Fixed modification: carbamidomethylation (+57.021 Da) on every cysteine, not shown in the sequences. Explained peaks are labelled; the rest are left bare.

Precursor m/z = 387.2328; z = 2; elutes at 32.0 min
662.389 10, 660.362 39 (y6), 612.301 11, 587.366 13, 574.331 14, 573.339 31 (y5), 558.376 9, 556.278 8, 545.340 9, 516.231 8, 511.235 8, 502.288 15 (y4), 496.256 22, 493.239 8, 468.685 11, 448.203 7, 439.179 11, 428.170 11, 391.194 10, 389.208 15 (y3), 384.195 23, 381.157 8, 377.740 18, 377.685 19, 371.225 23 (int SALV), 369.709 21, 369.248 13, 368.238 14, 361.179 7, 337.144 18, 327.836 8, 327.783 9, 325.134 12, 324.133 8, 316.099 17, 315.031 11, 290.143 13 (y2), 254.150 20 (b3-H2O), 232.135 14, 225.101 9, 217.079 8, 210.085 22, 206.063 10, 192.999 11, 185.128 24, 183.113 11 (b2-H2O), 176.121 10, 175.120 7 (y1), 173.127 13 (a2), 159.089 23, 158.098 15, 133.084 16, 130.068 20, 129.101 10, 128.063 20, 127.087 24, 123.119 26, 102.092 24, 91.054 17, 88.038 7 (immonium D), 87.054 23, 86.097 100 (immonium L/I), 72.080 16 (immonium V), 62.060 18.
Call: LSALVDR (prob. 90%)
Formula: C33H60N10O11
Calculated monoisotopic mass: 772.4443 Da
Mass error: +8.7 ppm
Intensity explained: 30%
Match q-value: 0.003
Protein match: DNA binding protein putative transcriptional regulator (acrR, I3R9N4)
Protein positions: 87-93
Order not fixed by the main ion series: none

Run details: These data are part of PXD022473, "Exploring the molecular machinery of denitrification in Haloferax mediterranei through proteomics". The origin of the sample is Haloferax mediterranei ATCC 33500. Proteolysis was carried out with trypsin. The peptide ions were fragmented by CID.